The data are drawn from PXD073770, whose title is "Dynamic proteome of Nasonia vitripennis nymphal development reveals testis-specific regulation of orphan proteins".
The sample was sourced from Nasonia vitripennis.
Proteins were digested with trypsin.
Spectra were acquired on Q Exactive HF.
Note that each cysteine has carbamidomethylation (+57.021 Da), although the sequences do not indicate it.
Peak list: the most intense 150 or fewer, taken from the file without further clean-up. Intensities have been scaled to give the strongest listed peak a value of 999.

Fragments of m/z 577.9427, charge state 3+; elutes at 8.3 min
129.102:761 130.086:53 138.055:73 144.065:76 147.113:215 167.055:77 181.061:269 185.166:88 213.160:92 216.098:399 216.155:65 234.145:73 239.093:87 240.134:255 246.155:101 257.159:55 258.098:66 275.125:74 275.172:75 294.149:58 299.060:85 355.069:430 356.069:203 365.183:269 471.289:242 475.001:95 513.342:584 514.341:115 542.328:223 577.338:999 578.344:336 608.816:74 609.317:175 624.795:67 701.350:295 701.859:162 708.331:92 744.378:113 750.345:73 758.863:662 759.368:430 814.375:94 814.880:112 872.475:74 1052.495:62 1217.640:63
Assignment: SQDGQSEQKSDAPVQK
Confidence in the match: 99%
Molecular formula: C69H114N22O30 | Precursor error: -0.5 ppm | Share of listed intensity explained: 43% | Bond coverage: 9 of 15 | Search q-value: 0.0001 | Protein's organism: Nasonia vitripennis | Stretches of unproven order: S1-Q2, G4-Q5, S6-Q8, S10-D11, P13-V14
Peak labels:
129.102: y1-H2O
130.086: y1-NH3
147.113: y1
216.098: b2
257.159: y2-H2O
275.172: y2
471.289: y4
542.328: y5
608.816: y11^2
701.350: y13^2
744.378: y7
750.345: y14-NH3^2
758.863: y14^2
759.368: y14^2 isotope
814.375: y15-NH3^2
814.880: y15-NH3^2 isotope
872.475: y8